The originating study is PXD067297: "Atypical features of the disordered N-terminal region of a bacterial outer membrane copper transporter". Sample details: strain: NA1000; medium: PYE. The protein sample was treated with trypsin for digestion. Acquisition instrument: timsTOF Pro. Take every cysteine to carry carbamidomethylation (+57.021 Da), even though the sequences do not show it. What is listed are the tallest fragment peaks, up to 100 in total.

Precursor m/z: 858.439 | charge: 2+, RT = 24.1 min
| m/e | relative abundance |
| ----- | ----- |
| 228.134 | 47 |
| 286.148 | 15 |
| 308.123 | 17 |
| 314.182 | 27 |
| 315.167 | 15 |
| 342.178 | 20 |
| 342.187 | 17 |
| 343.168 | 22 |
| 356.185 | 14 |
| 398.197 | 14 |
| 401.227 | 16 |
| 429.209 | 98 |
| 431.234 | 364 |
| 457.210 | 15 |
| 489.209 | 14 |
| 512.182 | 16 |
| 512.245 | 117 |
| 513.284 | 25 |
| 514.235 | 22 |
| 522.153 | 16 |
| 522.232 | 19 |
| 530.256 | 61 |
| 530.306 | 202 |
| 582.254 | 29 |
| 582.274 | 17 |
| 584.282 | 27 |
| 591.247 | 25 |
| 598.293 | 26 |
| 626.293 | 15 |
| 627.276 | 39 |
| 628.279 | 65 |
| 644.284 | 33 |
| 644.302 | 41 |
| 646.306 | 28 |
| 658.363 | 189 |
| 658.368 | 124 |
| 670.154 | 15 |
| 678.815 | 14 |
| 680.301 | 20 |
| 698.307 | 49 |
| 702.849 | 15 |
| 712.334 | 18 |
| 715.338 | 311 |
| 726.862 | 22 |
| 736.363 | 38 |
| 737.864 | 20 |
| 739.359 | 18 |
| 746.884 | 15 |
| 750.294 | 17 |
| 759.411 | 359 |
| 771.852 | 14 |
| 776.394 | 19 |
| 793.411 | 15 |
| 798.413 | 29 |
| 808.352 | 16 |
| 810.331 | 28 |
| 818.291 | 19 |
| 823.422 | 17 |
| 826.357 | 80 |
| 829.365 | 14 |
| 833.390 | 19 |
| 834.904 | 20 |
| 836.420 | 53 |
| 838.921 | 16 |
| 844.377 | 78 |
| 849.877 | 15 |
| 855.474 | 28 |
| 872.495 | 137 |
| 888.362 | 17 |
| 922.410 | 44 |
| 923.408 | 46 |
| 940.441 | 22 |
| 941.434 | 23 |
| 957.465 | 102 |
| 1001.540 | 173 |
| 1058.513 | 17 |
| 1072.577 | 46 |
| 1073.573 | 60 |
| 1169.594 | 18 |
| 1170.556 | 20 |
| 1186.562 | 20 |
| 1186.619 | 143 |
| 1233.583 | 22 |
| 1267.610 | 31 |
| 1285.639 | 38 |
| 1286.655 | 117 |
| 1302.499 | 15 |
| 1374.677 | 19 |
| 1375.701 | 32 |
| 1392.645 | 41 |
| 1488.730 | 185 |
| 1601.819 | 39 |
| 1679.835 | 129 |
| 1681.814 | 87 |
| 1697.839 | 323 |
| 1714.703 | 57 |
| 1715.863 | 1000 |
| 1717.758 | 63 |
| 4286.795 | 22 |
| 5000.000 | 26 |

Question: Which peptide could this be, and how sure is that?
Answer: NLNSTNAELTQVQQR
Match confidence: 0.99
Alternative assignments: none

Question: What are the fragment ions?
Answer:
p	1715.863
y3	431.234
y6	759.411
b7	715.338
y4	530.306
y5	658.363
y13	1488.730
y8	1001.540
y10	1186.619
y7	872.495
b5-H2O	512.245
b9	957.465
b4	429.209
b8	844.377
b5	530.256
y9 M+1	1073.573
b7-NH3	698.307
b2	228.134
y9	1072.577
b6	644.302
b6-NH3	627.276
y14	1601.819
b12	1285.639
y13-NH3²⁺	736.363
y7-NH3	855.474
a3	314.182
y4-NH3	513.284
b9-NH3	940.441
b11	1186.562
b3	342.178
y10-NH3	1169.594
b10	1058.513
b6-H2O	626.293
y2-NH3	286.148
int LNS	315.167

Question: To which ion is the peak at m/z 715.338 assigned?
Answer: The peak at m/z 715.338 is assigned to b7, which represents the first 7 residues (NLNSTNA), charge 1+.

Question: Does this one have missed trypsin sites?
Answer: Zero.

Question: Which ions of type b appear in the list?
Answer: b2, b3, b4, b5, b6, b7, b8, b9, b10, b11 and b12.